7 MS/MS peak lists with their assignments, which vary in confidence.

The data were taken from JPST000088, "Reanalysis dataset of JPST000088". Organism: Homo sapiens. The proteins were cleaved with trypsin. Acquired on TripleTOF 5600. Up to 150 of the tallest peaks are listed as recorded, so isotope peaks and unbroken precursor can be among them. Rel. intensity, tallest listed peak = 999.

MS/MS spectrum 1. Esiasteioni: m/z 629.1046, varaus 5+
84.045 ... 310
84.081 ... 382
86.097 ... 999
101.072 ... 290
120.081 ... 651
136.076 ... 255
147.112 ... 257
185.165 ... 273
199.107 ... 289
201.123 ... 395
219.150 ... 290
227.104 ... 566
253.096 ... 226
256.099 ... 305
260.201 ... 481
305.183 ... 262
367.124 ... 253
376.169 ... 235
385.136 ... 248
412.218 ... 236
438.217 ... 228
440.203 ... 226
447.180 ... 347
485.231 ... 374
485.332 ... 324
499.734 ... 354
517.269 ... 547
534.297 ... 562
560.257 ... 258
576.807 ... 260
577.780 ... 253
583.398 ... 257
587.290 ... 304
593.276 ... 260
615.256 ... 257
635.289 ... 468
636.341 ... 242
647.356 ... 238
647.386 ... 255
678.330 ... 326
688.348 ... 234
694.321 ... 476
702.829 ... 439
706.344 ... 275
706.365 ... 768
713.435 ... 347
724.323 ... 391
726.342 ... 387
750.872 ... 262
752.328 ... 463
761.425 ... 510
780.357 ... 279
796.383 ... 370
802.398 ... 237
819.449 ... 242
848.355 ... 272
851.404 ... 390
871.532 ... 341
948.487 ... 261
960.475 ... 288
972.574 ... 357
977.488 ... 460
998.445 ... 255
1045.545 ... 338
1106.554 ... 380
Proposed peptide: KGDVVHC(+57.02)WYTGTLQDGTVFDTNIQTSAK (90%)
Mods: carbamidomethylation on C7
Source protein: Peptidyl-prolyl cis-trans isomerase FKBP3 (FKBP3, Q00688)
Location: 127-154
Protein's organism: Homo sapiens
Marked peaks:
- 84.045: Imm-Q-NH3
- 84.081: Imm-K-NH3
- 86.097: Imm-L/I
- 101.072: Imm-Q
- 120.081: Imm-F
- 136.076: Imm-Y
- 147.112: y1
- 201.123: y2-NH3
- 305.183: y3
- 517.269: y5-NH3
- 534.297: y5
- 636.341: b6
- 647.386: y6
- 694.321: b12-NH3++
- 702.829: b12++
- 761.425: y7
- 796.383: b7
- 948.487: y18++
- 960.475: y9-NH3
- 977.488: y9
- 1106.554: y10-H2O

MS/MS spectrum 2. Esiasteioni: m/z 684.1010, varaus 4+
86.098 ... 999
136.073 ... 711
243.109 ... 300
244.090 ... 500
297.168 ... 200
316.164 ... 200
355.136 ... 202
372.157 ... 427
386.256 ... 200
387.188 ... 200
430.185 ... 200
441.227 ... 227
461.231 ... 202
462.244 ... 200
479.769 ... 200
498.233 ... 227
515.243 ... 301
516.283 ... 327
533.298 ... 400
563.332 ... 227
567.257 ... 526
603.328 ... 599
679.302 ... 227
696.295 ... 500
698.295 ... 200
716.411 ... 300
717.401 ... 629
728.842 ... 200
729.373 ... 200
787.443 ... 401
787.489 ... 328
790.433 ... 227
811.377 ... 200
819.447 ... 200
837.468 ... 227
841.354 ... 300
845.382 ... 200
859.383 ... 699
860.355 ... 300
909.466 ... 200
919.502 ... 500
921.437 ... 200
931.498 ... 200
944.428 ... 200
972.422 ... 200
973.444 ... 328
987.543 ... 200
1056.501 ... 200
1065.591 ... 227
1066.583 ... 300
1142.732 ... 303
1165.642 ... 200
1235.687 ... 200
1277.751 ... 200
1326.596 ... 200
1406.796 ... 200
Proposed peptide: HGGTVDEYLQDQLIVFMALANGVSR (90%)
Mods: none
Source protein: RNA 3'-terminal phosphate cyclase (RTCA, O00442)
Location: 287-311
Protein's organism: Homo sapiens
Marked peaks:
- 86.098: Imm-L/I
- 136.073: Imm-Y
- 243.109: int. ANG
- 430.185: b8++
- 567.257: b6
- 603.328: y6
- 696.295: b7
- 716.411: y7
- 728.842: b13++
- 787.443: y8
- 841.354: b8-H2O

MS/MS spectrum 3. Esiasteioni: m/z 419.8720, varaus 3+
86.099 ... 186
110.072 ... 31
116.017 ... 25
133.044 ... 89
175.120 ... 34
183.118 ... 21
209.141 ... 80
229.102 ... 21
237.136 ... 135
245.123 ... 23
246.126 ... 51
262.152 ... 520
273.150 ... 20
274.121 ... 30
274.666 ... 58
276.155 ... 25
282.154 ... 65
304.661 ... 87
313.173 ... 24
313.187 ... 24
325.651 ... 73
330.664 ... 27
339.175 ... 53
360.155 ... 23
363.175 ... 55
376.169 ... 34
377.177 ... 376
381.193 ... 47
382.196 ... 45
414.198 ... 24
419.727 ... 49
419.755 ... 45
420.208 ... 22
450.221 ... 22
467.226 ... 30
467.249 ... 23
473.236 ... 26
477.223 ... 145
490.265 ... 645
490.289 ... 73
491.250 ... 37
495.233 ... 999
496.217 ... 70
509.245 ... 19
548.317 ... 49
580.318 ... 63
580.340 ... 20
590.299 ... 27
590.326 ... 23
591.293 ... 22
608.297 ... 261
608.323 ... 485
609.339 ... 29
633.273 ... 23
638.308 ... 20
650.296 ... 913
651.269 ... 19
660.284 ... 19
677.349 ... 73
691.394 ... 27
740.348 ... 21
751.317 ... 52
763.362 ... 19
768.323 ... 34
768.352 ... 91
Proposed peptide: HVGSNLC(+57.02)LDSR (99%)
Mods: carbamidomethylation on C7
Source protein: Polypeptide N-acetylgalactosaminyltransferase 2 (GALNT2, Q10471)
Location: 533-543
Protein's organism: Homo sapiens
Marked peaks:
- 86.099: Imm-L/I
- 110.072: Imm-H
- 133.044: Imm-C(cam)
- 175.120: y1
- 209.141: a2
- 237.136: b2
- 245.123: y2-NH3
- 246.126: int. LC(+57.02)-CO
- 262.152: y2
- 274.121: int. LC(+57.02)
- 304.661: b6++
- 325.651: y5++
- 360.155: y3-NH3
- 363.175: b4-H2O
- 376.169: b7-NH3++
- 377.177: y3
- 381.193: b4
- 414.198: p-NH3+++
- 473.236: y4-NH3
- 477.223: b5-H2O
- 490.265: y4
- 495.233: b5
- 590.299: b6-H2O
- 591.293: b6-NH3
- 608.323: b6
- 633.273: y5-NH3
- 650.296: y5
- 751.317: b7-NH3
- 768.352: b7

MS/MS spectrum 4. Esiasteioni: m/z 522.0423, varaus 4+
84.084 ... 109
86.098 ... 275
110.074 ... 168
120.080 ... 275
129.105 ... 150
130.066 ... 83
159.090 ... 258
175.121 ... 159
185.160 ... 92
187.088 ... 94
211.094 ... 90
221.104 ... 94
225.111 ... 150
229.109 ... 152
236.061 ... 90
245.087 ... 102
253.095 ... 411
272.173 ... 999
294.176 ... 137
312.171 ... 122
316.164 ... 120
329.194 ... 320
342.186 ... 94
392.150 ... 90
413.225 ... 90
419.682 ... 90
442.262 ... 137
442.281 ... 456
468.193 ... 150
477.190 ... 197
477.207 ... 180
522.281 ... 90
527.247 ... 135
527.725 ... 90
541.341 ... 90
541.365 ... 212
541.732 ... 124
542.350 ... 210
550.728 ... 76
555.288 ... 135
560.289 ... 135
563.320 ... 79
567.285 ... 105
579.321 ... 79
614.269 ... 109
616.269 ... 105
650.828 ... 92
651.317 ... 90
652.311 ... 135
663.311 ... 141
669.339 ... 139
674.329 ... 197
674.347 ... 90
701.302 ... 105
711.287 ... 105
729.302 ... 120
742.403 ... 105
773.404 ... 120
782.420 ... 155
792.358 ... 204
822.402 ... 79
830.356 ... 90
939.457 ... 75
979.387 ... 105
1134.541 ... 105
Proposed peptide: YGASLLHTYAGPSLLVLGPR (90%)
Mods: none
Source protein: Unconventional myosin-XVIIIa (MYO18A, Q92614)
Location: 429-448
Protein's organism: Homo sapiens
Marked peaks:
- 86.098: Imm-L/I
- 110.074: Imm-H
- 175.121: y1
- 272.173: y2
- 312.171: y3-NH3
- 329.194: y3
- 413.225: b8-H2O++
- 442.281: y4
- 541.341: y5
- 650.828: b13-H2O++
- 742.403: b7
- 1134.541: b11

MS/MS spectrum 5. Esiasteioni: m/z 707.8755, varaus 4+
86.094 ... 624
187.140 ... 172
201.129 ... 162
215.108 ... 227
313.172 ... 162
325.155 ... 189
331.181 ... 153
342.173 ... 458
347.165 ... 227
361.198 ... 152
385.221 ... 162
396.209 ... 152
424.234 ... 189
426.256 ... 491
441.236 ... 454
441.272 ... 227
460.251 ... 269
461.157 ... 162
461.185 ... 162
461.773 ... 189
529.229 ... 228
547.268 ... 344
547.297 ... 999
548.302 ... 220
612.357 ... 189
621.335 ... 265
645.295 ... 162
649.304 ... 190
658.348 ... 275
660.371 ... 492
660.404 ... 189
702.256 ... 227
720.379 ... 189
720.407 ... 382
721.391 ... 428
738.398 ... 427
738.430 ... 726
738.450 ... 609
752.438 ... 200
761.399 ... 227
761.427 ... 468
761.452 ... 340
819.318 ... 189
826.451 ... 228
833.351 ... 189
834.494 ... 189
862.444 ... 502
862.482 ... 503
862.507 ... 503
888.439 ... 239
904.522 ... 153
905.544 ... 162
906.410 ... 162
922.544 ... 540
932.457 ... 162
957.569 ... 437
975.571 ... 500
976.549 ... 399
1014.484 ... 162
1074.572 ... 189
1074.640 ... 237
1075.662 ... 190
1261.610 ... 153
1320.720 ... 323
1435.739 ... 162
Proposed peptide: QNVVPTVLALGSDVDMDVLTTLSLGDR (60%)
Marked peaks:
- 86.094: Imm-L/I
- 325.155: b3-NH3
- 342.173: b3
- 347.165: y3
- 460.251: y4
- 621.335: b6-H2O
- 660.371: y6
- 720.407: b7-H2O
- 721.391: b7-NH3
- 738.430: b7
- 761.427: y7
- 862.482: y8
- 888.439: y17-H2O++
- 904.522: b9-H2O
- 922.544: b9
- 1074.640: b11-H2O
- 1435.739: y13

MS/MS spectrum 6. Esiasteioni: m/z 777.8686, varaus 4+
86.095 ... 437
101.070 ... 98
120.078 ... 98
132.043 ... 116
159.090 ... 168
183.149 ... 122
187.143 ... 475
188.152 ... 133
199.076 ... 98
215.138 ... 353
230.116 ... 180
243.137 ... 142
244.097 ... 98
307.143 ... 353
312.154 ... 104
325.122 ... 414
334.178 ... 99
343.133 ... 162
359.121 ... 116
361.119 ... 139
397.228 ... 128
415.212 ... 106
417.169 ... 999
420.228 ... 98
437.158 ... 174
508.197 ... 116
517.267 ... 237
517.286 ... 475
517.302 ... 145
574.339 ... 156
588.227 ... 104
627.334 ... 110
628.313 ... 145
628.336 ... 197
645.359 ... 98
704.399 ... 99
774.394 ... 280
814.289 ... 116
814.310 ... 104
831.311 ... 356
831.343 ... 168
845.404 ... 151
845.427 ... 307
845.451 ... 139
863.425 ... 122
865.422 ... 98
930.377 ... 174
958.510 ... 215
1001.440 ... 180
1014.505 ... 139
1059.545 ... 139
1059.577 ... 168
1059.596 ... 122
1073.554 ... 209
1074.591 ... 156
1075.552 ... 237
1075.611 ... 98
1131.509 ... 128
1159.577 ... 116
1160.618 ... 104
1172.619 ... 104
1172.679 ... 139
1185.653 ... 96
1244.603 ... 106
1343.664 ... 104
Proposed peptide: TQDQDENVALEAC(+57.02)EFWLTLAEQPIC(+57.02)K (90%)
Mods: carbamidomethylation on C13 and carbamidomethylation on C25
Source protein: Transportin-1 (TNPO1, Q92973)
Location: 273-298
Protein's organism: Homo sapiens
Marked peaks:
- 86.095: Imm-L/I
- 101.070: Imm-Q
- 159.090: Imm-W
- 230.116: b2
- 307.143: y2
- 359.121: int. DQD
- 361.119: int. EAC(+57.02)
- 420.228: y3
- 517.286: y4
- 588.227: b5
- 628.313: y5-NH3
- 774.394: y6
- 814.289: b7-NH3
- 831.311: b7
- 845.427: y7
- 930.377: b8
- 958.510: y8
- 1059.545: y9
- 1172.619: y10

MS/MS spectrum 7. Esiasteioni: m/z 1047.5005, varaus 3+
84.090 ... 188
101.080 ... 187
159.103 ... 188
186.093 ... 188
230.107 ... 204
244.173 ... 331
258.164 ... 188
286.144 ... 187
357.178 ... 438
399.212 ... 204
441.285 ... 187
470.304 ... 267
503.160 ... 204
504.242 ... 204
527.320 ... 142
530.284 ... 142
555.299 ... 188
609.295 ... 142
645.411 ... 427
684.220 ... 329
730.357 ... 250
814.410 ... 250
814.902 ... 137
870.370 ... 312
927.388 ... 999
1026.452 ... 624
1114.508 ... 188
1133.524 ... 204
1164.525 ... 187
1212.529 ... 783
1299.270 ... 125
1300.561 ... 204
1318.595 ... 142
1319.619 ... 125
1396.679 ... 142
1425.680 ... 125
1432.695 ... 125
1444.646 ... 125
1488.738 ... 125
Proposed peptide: TSSVEGLC(+57.02)EGIGAGLVDVAIWVGTC(+57.02)SDYPK (90%)
Mods: carbamidomethylation on C8 and carbamidomethylation on C25
Source protein: Collagen triple helix repeat-containing protein 1 (CTHRC1, Q96CG8)
Location: 194-223
Protein's organism: Homo sapiens
Marked peaks:
- 357.178: b4-H2O
- 504.242: y4-H2O
- 609.295: y5
- 870.370: y7
- 927.388: y8
- 1026.452: y9
- 1133.524: b11
- 1212.529: y10
- 1300.561: b14-H2O
- 1318.595: b14
- 1396.679: y12